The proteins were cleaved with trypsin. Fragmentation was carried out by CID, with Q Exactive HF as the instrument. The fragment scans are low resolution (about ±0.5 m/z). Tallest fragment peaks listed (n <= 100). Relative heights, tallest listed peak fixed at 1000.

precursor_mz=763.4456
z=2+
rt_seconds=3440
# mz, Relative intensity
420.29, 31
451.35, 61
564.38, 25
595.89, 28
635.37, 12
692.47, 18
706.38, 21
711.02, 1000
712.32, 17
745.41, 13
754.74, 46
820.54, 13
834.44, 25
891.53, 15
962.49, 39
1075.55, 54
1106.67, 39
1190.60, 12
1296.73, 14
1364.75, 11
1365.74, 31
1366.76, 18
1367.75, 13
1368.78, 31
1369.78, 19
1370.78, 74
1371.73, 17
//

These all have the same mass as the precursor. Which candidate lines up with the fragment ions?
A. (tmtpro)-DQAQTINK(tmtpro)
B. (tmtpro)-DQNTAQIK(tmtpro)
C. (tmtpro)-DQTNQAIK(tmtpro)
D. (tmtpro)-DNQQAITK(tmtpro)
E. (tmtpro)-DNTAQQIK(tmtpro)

Option E. Matched fragment ions of the b and y series: 4 for A, 8 for B, 8 for C, 4 for D and 12 for E.

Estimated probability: 99%
Fragment matches: b1 (420.29); y1 (451.35); y2 (564.38); b3 (635.37); y3 (692.47); b4 (706.38); b5 (834.44); b6 (962.49); b7 (1075.55); y7 (1106.67)